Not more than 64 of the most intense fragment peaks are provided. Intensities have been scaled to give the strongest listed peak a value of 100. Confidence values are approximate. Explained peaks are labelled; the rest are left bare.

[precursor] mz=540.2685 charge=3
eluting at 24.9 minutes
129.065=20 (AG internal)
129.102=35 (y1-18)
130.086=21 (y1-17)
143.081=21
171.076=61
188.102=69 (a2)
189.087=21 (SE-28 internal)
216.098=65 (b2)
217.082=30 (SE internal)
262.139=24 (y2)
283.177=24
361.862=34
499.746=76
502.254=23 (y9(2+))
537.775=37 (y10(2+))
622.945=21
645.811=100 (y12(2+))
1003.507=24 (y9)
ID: NTISEAGDKLEQADK, probability 0.90
Monoisotopic mass: 1617.7846 Da; Mass error: -0.6 ppm; Explained intensity: 66%; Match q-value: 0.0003; Precursor neutral mass: 1617.784 Da; Residues the ladder does not order: N1-T2, S4-E5, G7-A13, D14-K15

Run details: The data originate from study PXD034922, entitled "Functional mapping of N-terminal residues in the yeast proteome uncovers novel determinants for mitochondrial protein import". Species sampled: Saccharomyces cerevisiae. Recorded for this sample: strain: BY4741; material: cells; genotype: MAK3-protein A tagged; treatment: bait Mak3p (NatC); extract: IgG affinity purification of translating ribosomes (sel-TRAP). enzyme=trypsin. Instrument: Q Exactive, HCD.